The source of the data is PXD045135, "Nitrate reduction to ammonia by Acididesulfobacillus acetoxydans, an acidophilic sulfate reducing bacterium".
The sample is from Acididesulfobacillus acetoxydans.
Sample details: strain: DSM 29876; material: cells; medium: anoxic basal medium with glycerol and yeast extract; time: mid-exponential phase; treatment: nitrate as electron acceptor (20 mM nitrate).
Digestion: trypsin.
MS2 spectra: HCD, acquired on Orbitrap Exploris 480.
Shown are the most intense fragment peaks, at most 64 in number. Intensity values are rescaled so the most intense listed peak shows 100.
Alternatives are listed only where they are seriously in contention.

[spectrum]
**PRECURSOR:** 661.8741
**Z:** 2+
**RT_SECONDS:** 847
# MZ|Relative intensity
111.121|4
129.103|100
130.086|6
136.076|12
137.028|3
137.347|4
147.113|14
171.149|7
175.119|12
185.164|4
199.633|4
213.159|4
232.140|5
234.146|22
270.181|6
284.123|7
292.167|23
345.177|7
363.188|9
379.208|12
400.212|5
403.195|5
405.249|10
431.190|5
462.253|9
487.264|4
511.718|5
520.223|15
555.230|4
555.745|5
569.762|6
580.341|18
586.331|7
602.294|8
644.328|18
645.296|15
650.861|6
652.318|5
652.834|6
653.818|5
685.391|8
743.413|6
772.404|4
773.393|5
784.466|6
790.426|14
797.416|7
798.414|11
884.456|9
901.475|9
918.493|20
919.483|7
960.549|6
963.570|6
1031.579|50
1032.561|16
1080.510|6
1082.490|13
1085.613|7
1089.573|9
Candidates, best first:
#1 YKLQQSLVESK	very strong
PTMs: none | Molecular formula: C59H99N15O19 | Theoretical neutral mass: 1321.7242 Da | Mass error: +7.2 ppm | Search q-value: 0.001 | From protein: CobQ/CobB/MinD/ParA nucleotide binding domain protein (DEACI_0223, A0A8S0X144) | Position in protein: 83-93 | Protein's organism: Acididesulfobacillus acetoxydans | Specificity: one end was not made by the enzyme | Stretches of unproven order: Q5-L7
Fragment annotation:
y1-H2O 129.103
y9 1031.579
b2 292.167
y2 234.146
y8 918.493
b5-NH3 644.328
y10++ 580.341
y7 790.426
y1 147.113
imm Y 136.076
b3 405.249
y3 363.188
y8-NH3 901.475
b9 1089.573
y4 462.253
y3-H2O 345.177
b8 960.549
y1-NH3 130.086
y7-NH3 773.393
internal LV 213.159
internal LV-CO 185.164